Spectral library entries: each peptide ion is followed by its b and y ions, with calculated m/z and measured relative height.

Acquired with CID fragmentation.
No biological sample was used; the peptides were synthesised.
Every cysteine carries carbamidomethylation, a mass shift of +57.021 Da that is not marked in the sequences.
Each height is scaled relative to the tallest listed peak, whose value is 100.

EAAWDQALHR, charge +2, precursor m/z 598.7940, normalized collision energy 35
175.119 8.7 y1+
201.087 6.0 b2+
272.124 8.2 b3+
312.178 44.2 y2+
312.682 44.2 y5++
370.196 5.1 y6++
425.262 30.5 y3+
458.203 4.9 b4+
463.236 49.4 y7++
496.299 33.1 y4+
498.754 92.4 y8++
511.738 1.1 b9++
534.273 20.9 y9++
573.230 11.7 b5+
624.358 63.1 y5+
701.289 3.5 b6+
739.385 100.0 y6+
772.326 5.2 b7+
885.410 7.7 b8+
925.464 36.6 y7+
996.501 13.4 y8+
1022.469 17.9 b9+
1067.538 0.5 y9+

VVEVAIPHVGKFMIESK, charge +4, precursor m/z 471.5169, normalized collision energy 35
147.113 0.2 y1+
199.144 26.3 b2+
234.145 5.0 y2+
304.160 0.2 y5++
328.187 4.8 b3+
363.187 0.3 y3+
377.229 0.2 b11+++
377.694 1.0 y6++
392.546 0.8 y10+++
423.248 0.6 b8++
424.897 9.7 y11+++
426.252 0.6 b12+++
427.255 2.7 b4+
462.592 14.2 y12+++
476.271 0.4 y4+
486.271 7.1 y13+++
498.292 1.9 b5+
501.293 0.2 b10++
507.627 0.1 b14+++
519.294 24.9 y14+++
519.786 10.9 y9++
550.641 7.6 b15+++
562.308 100.0 y15+++
579.652 0.4 b16+++
588.316 0.1 y10++
595.331 23.2 y16+++
607.312 0.4 y5+
611.376 0.6 b6+
636.842 75.5 y11++
693.384 4.8 y12++
704.394 0.2 b13++
708.429 0.7 b7+
728.903 25.2 y13++
754.380 0.6 y6+
760.937 0.1 b14++
778.437 6.1 y14++
825.458 0.1 b15++
842.958 0.6 y15++
845.488 0.1 b8+
882.475 0.2 y7+
939.497 0.1 y8+
1038.565 0.1 y9+

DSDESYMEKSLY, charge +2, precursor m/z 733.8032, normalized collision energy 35
295.165 12.0 y2+
318.093 2.5 b3+
382.197 4.1 y3+
447.136 7.0 b4+
467.223 0.2 y7++
510.292 36.1 y4+
534.168 8.7 b5+
543.208 4.5 b9++
575.260 0.6 y9++
586.724 18.0 b10++
632.774 4.1 y10++
639.335 27.8 y5+
643.266 100.0 b11++
676.290 2.1 y11++
697.231 10.8 b6+
770.375 28.4 y6+
828.272 12.7 b7+
933.439 18.5 y7+
957.314 26.3 b8+
1020.471 18.6 y8+
1085.409 15.9 b9+
1149.513 2.7 y9+
1172.441 44.8 b10+
1264.540 2.9 y10+
1285.525 83.0 b11+

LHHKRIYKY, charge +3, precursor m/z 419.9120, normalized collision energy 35
155.592 0.3 y2++
182.081 8.0 y1+
251.150 30.6 b2+
310.176 1.5 y2+
336.706 0.9 b5++
371.716 3.4 y5++
388.209 4.9 b3+
393.248 0.7 b6++
435.763 10.1 y6++
473.239 0.3 y3+
474.780 2.4 b7++
504.293 100.0 y7++
516.304 1.9 b4+
538.827 35.1 b8++
572.822 19.7 y8++
586.324 0.7 y4+
672.405 0.8 b5+
742.425 1.2 y5+
785.489 1.0 b6+
870.520 1.3 y6+
1007.578 0.2 y7+

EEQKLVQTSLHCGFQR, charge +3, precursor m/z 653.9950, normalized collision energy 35
254.137 0.1 y4++
258.127 1.5 b4++
259.092 1.7 b2+
303.178 1.8 y2+
314.669 0.3 b5++
334.153 0.8 y5++
364.203 0.2 b6++
387.151 2.3 b3+
402.682 28.4 y6++
450.246 2.0 y3+
459.224 6.1 y7++
502.740 7.3 y8++
507.267 18.4 y4+
515.246 1.9 b4+
522.272 1.3 b9++
553.264 10.9 y9++
578.814 0.9 b10++
617.293 23.7 y10++
628.330 4.9 b5+
647.344 2.1 b11++
667.298 100.0 y5+
723.370 72.0 y12++
727.359 8.1 b12++
727.398 8.1 b6+
755.870 0.5 b13++
787.417 37.4 y13++
804.357 35.1 y6+
829.404 1.5 b14++
851.446 14.7 y14++
855.457 1.7 b7+
893.433 4.7 b15++
915.968 0.6 y15++
917.441 5.8 y7+
956.505 1.1 b8+
1004.473 4.7 y8+
1043.537 1.7 b9+
1105.521 5.1 y9+
1156.621 2.7 b10+
1233.579 0.7 y10+
1293.680 0.1 b11+
1332.648 0.2 y11+
1445.732 0.1 y12+